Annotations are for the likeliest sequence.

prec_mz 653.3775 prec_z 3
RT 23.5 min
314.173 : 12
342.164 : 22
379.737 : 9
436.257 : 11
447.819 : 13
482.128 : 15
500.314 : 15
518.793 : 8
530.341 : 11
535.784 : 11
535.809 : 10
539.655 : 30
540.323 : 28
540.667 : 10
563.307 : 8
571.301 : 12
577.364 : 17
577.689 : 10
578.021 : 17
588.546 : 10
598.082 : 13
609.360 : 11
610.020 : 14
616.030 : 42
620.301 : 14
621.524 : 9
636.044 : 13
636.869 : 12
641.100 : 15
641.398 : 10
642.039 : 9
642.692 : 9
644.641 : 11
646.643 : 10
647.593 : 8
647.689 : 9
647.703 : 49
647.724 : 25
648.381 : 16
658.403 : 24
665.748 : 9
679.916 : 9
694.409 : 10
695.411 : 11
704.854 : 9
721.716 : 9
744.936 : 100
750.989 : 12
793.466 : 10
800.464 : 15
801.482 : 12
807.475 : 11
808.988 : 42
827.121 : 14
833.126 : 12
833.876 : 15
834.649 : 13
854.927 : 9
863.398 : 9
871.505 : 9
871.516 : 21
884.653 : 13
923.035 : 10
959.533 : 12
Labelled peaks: y13^2 (744.936), prec-NH3^3 (647.703), y14^2 (808.988), y14^3 (539.655), y5 (658.403), b3 (342.164), y7 (871.516), y8^2 (500.314), y14-NH3^2 (800.464), b9 (959.533), a3 (314.173), b5 (571.301), y10^2 (609.360), y4 (530.341), y7^2 (436.257), y12^2 (694.409), y16^2 (923.035)
Best hit: (+42.01)-ADIKTGIFAKNVQKRLN
Estimated confidence: 99%
Modified residues: acetylation on the N-terminus; Formula: C87H148N26O25; Bond coverage: 9 of 16; Protein: Amphiphysin (Amph, Q7TQF7); Protein positions: 2-18; Protein's organism: Mus musculus; Order taken from the database: D2-I3, G6-I7, F8-A9, N11-V12, K14-N17

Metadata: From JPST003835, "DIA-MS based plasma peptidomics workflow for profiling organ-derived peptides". Material from Mus musculus was analysed. The study builds a DIA-MS peptidomics workflow for mouse plasma, using organ-derived peptides to make empirical spectral libraries. Peptide extracts from plasma and eleven organs were acquired by DDA and DIA, used to build libraries, and then applied to plasma DIA data. Experimental condition: material: hippocampus; extract: endogenous peptide extract. The peptides were not produced by a protease digestion step. Mass spectrometer used: timsTOF HT.